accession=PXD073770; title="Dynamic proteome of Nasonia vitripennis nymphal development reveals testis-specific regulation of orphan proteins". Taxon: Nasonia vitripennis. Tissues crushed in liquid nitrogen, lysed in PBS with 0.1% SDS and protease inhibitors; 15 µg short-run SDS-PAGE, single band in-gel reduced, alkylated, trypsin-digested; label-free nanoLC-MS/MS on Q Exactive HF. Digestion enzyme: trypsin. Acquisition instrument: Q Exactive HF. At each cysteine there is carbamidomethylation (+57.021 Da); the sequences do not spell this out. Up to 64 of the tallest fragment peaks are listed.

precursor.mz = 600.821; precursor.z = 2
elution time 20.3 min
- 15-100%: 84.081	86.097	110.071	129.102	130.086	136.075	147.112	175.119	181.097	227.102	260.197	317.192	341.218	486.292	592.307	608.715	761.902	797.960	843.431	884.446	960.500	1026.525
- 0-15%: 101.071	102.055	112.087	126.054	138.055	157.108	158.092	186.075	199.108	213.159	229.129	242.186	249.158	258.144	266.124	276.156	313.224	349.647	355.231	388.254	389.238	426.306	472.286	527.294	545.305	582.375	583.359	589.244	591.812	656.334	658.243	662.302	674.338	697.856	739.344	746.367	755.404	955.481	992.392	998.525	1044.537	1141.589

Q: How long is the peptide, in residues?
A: 10 amino acid residues.

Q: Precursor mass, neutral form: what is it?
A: Multiplying (m/z − 1.00728) by 2 gives a neutral mass of 1199.627 Da.

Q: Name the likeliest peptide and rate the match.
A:
1) RLQEEVEAAR - 99%

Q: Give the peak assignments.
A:
86.097: immonium L/I
101.071: immonium Q
102.055: immonium E
112.087: immonium R-NH3
157.108: y1-H2O
158.092: y1-NH3
175.119: y1
229.129: y2-NH3
317.192: y3
527.294: b4
545.305: y5
591.812: p-H2O++
592.307: p-NH3++
656.334: b5
674.338: y6
755.404: b6
884.446: b7
955.481: b8
998.525: a9
1026.525: b9
1044.537: y9

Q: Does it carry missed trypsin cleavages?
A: 1 missed: after R1.

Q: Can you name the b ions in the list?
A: b4, b5, b6, b7, b8 and b9.